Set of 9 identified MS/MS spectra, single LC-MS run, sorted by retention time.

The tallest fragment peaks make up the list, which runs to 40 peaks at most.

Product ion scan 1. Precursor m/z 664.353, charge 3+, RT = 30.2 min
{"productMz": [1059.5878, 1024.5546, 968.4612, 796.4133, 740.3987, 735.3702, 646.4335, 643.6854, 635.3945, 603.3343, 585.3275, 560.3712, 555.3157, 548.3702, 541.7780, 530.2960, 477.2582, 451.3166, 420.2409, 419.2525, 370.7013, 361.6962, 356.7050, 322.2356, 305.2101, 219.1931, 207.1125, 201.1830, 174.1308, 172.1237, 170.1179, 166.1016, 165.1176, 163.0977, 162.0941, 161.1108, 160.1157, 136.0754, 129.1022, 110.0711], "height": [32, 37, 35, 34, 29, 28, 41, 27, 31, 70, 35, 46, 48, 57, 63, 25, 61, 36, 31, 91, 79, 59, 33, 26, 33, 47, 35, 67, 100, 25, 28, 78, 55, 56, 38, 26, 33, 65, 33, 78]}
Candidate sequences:
  [+304.2054]-NPSHVNELC[+58.0055]SPK[+304.2054] (confidence 90%)
Ion assignments: imm. H (110.0711), whole tag (305.2101), b4-H2O(2+) (361.6962), b4(2+) (370.7013), b1 (419.2525), b5(2+) (420.2409), y1 (451.3166), b6(2+) (477.2582), b7(2+) (541.7780), y2 (548.3702), b3-H2O (585.3275), b3 (603.3343), y3 (635.3945), b4 (740.3987), y4 (796.4133)

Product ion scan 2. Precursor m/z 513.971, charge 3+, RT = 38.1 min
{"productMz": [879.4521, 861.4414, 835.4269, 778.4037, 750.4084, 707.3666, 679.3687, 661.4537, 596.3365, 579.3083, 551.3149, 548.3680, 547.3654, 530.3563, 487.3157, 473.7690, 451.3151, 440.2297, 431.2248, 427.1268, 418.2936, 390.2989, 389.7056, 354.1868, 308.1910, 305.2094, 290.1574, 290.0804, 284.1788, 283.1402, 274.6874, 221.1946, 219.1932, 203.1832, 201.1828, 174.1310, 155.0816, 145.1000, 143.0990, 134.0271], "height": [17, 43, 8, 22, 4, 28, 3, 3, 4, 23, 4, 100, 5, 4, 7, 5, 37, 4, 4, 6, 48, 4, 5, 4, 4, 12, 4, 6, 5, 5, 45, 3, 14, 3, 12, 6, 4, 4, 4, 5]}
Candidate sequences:
  [+304.2054]-LC[+58.0055]QATLPK[+304.2054] (confidence 90%)
Ion assignments: y2(2+) (274.6874), int. C[+58.0055]Q (290.0804), whole tag (305.2094), a1 (390.2989), b1 (418.2936), y1 (451.3151), y2-H2O (530.3563), y2 (548.3680), a2 (551.3149), b2 (579.3083), y3 (661.4537), a3 (679.3687), b3 (707.3666), a4 (750.4084), b4 (778.4037), b5-H2O (861.4414), b5 (879.4521)

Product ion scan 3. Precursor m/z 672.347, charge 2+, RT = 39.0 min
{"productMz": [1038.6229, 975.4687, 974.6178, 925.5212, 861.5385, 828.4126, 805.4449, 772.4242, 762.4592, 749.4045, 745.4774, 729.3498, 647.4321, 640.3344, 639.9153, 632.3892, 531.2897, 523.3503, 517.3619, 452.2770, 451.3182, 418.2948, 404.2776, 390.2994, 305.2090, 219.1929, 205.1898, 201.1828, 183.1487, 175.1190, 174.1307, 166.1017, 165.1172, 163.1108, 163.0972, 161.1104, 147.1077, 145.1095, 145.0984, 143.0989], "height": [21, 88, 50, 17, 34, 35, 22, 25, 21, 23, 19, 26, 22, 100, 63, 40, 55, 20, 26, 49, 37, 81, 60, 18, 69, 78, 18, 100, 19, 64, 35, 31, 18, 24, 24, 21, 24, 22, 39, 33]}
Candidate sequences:
  (+304.21)-FVM(+15.99)DIQDR (confidence 90%)
Ion assignments: y1 (175.1190), b1 (452.2770), a2 (523.3503), y4 (531.2897), y6-CH4SO (729.3498)

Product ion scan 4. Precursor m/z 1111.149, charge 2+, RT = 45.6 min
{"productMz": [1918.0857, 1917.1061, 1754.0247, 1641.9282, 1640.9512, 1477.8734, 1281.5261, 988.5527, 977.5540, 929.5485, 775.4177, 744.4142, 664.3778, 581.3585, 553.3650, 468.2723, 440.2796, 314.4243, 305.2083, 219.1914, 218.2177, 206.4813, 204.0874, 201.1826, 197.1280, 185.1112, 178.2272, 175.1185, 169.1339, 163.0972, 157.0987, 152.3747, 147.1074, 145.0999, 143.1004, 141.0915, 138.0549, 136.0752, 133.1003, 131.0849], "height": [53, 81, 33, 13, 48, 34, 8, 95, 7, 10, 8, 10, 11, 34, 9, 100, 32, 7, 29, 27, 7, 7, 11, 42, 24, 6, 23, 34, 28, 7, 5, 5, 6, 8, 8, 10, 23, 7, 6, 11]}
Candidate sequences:
  (+304.21)-YIYGK(+304.21)PVQGVAYVR (confidence 90%)
Ion assignments: imm. Y (136.0752), int. PV-CO (169.1339), y1 (175.1185), int. PV (197.1280), a1 (440.2796), b1 (468.2723), a2 (553.3650), b2 (581.3585), y6 (664.3778), b3 (744.4142), y7-NH3 (775.4177), y9 (988.5527), y11 (1477.8734), y12 (1640.9512), y13 (1754.0247)

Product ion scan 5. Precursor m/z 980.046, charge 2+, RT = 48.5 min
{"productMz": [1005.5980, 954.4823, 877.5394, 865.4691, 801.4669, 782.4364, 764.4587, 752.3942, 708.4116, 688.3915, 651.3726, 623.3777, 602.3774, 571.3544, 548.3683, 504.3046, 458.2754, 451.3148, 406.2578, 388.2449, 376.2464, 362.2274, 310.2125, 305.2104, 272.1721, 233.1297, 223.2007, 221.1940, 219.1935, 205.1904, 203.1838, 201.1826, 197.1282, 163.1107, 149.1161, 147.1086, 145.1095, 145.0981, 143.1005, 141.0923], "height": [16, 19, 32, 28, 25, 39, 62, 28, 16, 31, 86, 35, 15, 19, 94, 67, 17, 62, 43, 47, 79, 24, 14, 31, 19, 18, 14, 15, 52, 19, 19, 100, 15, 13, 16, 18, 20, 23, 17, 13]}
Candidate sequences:
  [+304.2054]-AQFILQGDAC[+58.0055]VK[+304.2054] (confidence 90%)
Ion assignments: whole tag (305.2104), b1 (376.2464), y1 (451.3148), b2 (504.3046), a3 (623.3777), b3 (651.3726), b4 (764.4587), y4 (782.4364), b5 (877.5394), y6 (954.4823), b6 (1005.5980)

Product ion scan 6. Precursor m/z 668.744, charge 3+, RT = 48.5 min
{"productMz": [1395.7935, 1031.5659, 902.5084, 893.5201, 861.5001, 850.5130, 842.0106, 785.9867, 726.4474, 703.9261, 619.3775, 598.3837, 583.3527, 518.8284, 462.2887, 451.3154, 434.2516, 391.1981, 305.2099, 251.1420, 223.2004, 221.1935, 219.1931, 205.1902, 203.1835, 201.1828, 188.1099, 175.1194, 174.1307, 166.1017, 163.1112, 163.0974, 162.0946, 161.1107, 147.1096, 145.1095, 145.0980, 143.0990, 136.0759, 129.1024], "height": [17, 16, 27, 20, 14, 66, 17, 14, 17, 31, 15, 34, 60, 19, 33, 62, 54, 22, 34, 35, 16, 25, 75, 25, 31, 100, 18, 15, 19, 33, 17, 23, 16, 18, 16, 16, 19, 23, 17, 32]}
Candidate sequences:
  (+304.21)-EGK(+304.21)IEIQFK(+304.21) (confidence 99%)
Ion assignments: whole tag (305.2099), b1 (434.2516), y1 (451.3154), b3(2+) (462.2887), b4(2+) (518.8284), b5(2+) (583.3527), y2 (598.3837), b7(2+) (703.9261), y3 (726.4474), y8(2+) (785.9867)

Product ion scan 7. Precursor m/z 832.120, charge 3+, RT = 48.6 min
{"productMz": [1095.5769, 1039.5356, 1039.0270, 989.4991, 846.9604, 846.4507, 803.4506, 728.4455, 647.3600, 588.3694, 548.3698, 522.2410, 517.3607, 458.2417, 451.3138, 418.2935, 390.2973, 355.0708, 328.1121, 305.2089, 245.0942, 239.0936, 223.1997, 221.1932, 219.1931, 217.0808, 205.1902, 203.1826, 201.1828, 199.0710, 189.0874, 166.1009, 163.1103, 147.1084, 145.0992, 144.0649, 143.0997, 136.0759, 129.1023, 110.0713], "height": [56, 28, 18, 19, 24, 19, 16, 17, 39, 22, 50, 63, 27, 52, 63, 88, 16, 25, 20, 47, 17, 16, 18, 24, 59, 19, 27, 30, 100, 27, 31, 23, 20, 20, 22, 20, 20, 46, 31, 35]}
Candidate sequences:
  [+304.2054]-LVNGDTSC[+58.0055]SGRLEVLHK[+304.2054] (confidence 90%)
Ion assignments: imm. H (110.0713), whole tag (305.2089), a1 (390.2973), b1 (418.2935), y1 (451.3138), b2 (517.3607), y2 (588.3694), b5 (803.4506), y12(2+) (846.4507), y15(2+) (989.4991), y16(2+) (1039.0270), y16(2+)+i (1039.5356)

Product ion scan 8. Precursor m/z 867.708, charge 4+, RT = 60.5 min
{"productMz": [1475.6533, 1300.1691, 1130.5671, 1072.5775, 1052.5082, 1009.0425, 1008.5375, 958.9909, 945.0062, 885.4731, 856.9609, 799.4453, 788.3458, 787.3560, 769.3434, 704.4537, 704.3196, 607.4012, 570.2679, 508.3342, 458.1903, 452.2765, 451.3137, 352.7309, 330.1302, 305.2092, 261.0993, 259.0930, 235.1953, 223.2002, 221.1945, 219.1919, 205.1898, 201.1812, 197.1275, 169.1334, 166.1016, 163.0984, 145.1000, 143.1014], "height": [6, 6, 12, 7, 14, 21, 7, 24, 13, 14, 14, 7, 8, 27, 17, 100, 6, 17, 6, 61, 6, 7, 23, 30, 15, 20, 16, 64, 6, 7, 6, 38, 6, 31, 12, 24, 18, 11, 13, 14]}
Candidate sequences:
  [+304.2054]-FC[+58.0055]SSPPALK[+304.2054]DGFVQDEGATFPVGK[+304.2054] (confidence 90%)
Ion assignments: int. PV-CO (169.1334), int. PV (197.1275), whole tag (305.2092), y4(2+) (352.7309), y1 (451.3137), b1 (452.2765), y2 (508.3342), y3 (607.4012), y4 (704.4537), b4-H2O (769.3434), b4 (787.3560), b9(2+) (799.4453), b10(2+) (856.9609), b11(2+) (885.4731), b12(2+) (958.9909), b13(2+) (1008.5375), b7 (1052.5082), b14(2+) (1072.5775), b19-H2O(2+) (1300.1691)

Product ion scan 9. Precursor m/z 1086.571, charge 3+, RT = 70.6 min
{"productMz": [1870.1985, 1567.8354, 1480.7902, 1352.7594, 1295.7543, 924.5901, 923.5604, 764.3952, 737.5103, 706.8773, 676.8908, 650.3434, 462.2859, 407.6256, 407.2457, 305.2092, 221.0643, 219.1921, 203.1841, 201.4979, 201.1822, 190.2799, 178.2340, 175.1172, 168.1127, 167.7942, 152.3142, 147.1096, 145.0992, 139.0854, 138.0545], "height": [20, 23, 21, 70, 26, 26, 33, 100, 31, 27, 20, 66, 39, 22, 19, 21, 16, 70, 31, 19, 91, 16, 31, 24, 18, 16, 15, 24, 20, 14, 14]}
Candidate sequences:
  [+304.2054]-K[+304.2054]ADSC[+58.0055]QLDYSQGPC[+58.0055]LGLFK[+304.2054]R (confidence 90%)
Ion assignments: y1 (175.1172), whole tag (305.2092), b3(2+) (462.2859), b6(2+) (650.3434), y9(2+) (676.8908), b7(2+) (706.8773), b1 (737.5103), b8(2+) (764.3952), b3 (923.5604), y5 (924.5901), y8 (1295.7543), y9 (1352.7594), y10 (1480.7902), y11 (1567.8354)

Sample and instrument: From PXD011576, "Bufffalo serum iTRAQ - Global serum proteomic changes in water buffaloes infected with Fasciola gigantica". Source species: Bos taurus. Serum depleted of abundant proteins (ProteoMiner), trypsin digested, iTRAQ 8-plex labelled, pooled, high-pH reversed-phase fractionated; nanoLC C18 on Orbitrap Fusion Lumos, positive DDA. Experimental condition: material: serum; extract: abundant protein depletion (ProteoMiner), tryptic peptides. Digestion was done with trypsin. Fragmentation mode: HCD.